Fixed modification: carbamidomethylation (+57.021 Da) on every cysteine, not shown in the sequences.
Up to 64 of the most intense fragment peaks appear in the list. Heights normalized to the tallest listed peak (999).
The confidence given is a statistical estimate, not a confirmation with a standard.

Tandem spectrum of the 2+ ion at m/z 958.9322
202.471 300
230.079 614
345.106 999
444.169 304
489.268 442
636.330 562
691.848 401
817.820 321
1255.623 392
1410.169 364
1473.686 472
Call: NDDVSMNNIFMFNVEK (good, 90%)
Molecular formula: C82H125N21O28S2
Mass error: +2.8 ppm
Matched intensity: 73%
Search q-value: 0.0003
Residues the ladder does not order: N1-D2, S5-M6, N7-M11, N13-K16
Assignments:
345.106: b(3)
230.079: b(2)
636.330: y(5)
1473.686: y(12)
489.268: y(4)
1255.623: y(10)
444.169: b(4)

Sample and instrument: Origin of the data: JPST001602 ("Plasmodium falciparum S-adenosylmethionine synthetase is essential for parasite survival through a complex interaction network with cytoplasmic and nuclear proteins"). The study characterises S-adenosylmethionine synthetase (PfSAMS) of Plasmodium falciparum with a conditional knockdown and proximity-dependent biotin identification (BioID). Parasite lines expressing PfSAMS fused to GFP-BirA were biotin-labelled, and biotinylated proteins from schizonts or gametocytes were enriched on streptavidin and compared with controls to define the PfSAMS interaction network. Experimental condition: organism: Plasmodium falciparum; strain: NF54; extract: streptavidin pull-down of biotinylated proteins; method: nanoLC-MS/MS Orbitrap Exploris 480 DDA positive mode. Peptides were produced with trypsin as the protease. The spectra were recorded with HCD fragmentation.